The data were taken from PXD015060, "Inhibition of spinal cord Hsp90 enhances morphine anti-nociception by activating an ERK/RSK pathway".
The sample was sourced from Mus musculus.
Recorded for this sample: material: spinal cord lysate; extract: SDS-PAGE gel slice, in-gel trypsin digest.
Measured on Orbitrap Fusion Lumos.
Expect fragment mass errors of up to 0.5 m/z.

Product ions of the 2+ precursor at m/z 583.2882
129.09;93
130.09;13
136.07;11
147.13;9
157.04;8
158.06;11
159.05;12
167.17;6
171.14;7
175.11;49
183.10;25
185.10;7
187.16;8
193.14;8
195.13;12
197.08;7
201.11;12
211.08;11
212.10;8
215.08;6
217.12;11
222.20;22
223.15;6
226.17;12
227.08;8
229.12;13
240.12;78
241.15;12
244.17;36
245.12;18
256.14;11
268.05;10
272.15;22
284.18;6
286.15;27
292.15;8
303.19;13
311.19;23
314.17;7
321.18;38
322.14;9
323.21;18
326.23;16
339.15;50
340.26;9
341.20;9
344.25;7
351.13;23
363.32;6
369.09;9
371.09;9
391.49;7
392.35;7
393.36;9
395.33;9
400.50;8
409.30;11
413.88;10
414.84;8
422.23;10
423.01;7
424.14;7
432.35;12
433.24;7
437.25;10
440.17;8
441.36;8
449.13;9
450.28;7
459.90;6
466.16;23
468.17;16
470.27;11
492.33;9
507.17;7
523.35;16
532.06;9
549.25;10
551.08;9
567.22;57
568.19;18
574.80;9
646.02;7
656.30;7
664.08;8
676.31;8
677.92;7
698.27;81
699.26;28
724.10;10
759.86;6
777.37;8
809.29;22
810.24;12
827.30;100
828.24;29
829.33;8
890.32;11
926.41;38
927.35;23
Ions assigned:
175.11	y1+
303.19	y2+
466.16	y3+
567.22	y4+
284.18	y4++
698.27	y5+
827.30	y6+
926.41	y7+
240.12	b2+
339.15	b3+
468.17	b4+
157.04	y1-H2O+
158.06	y1-NH3+
449.13	y3-NH3+
549.25	y4-H2O+
809.29	y6-H2O+
321.18	b3-H2O+
311.19	a3+
136.07	immonium Y
568.19	y4+ M+1
699.26	y5+ M+1
810.24	y6-H2O+ M+1
828.24	y6+ M+1
927.35	y7+ M+1
Matches:
1. [-17.0265]-QKVEMTYQR	near certain
PTMs: ammonia loss on the N-terminus
Calculated monoisotopic mass: 1164.5597 Da
Intensity explained: 46%
Bond coverage: 7 of 8
Neutral mass: 1164.562 Da
Order not shown by the fragments: Q1-K2